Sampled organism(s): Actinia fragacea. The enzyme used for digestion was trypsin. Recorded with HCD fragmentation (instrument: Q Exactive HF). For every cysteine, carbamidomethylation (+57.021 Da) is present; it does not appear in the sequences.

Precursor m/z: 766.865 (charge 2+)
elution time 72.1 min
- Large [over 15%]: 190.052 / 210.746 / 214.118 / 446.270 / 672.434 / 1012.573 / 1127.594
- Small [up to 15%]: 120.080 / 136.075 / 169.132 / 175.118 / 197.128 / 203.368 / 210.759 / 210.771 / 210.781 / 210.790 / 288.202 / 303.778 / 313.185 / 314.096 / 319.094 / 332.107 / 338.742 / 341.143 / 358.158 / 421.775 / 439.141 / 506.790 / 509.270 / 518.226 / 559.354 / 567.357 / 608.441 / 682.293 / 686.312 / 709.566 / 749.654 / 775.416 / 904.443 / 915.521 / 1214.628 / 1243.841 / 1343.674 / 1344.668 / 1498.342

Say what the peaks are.
175.118: y1
190.052: b1
288.202: y2
314.096: int. ESD-H2O
319.094: b2
332.107: int. ESD
341.143: int. PNE
446.270: y4
506.790: y9++
559.354: y5
672.434: y6
915.521: y8
1012.573: y9
1127.594: y10
1214.628: y11
1343.674: y12
1344.668: y12 M+1

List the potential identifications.
[+42.0106]-M[+15.9949]ESDPNELLSALR
Assignment confidence: very strong